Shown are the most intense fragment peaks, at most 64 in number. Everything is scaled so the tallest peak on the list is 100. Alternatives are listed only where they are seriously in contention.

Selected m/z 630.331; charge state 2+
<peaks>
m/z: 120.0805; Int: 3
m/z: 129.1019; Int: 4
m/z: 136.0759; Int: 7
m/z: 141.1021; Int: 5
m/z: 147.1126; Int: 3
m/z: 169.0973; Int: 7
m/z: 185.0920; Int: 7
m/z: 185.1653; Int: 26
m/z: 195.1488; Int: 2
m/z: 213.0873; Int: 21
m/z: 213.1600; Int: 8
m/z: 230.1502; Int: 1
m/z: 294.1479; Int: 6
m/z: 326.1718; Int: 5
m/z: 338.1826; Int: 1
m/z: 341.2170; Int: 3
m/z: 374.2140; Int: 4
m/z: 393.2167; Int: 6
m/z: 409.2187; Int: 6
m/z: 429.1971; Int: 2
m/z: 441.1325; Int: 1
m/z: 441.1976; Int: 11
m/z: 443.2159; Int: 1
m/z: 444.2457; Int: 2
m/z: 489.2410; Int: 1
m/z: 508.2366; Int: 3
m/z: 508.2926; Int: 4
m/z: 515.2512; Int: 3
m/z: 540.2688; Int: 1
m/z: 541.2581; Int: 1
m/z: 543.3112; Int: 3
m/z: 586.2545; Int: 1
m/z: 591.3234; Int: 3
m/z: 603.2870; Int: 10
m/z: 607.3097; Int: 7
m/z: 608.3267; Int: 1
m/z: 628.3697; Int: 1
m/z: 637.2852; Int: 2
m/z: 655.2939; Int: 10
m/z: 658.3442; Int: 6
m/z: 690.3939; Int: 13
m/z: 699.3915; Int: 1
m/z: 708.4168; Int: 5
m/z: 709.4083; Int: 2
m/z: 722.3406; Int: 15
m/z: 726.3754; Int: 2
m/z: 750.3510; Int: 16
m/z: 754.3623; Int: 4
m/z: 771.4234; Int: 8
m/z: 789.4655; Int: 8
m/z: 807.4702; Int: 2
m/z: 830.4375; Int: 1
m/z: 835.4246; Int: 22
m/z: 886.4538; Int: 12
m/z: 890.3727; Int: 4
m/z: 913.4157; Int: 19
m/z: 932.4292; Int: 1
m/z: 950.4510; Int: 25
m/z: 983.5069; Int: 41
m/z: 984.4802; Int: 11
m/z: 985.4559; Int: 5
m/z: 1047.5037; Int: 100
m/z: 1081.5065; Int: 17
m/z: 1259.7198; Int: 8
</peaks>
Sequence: LVPDLDVDVM[+15.9949]K
Chance of being right: 95%
Calculated monoisotopic mass: 1258.6479 Da; Backbone bonds with an ion: 8 of 10; Precursor neutral mass: 1258.647 Da; Residues the ladder does not order: L1-V2, V7-D8
Peak assignments: 147.1126: y1, 294.1479: y2, 393.2167: y3, 607.3097: y5, 722.3406: y6, 835.4246: y7, 950.4510: y8, 1047.5037: y9, 213.1600: b2, 129.1019: y1-18, 230.1502: y2-64, 444.2457: y4-64, 543.3112: y5-64, 658.3442: y6-64, 771.4234: y7-64, 886.4538: y8-64, 983.5069: y9-64, 515.2512: y9-18^2+, 195.1488: b2-18, 185.1653: a2, 185.0920: PD-28 internal, 213.0873: PD internal, 326.1718: PDL internal, 429.1971: DVDV internal, 441.1976: PDLD internal, 443.2159: DLDV internal, 540.2688: PDLDV internal, 655.2939: PDLDVD internal

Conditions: The study's record names Spodoptera frugiperda and Trichoplusia ni. The sample: strain: High Five; material: cells; extract: tryptic peptides, high pH reversed-phase prefractionated; method: MaxQuant Andromeda peak list, HCD FTMS. Peptides were produced with trypsin as the protease. Note that fragments of known charge are reported as if singly charged.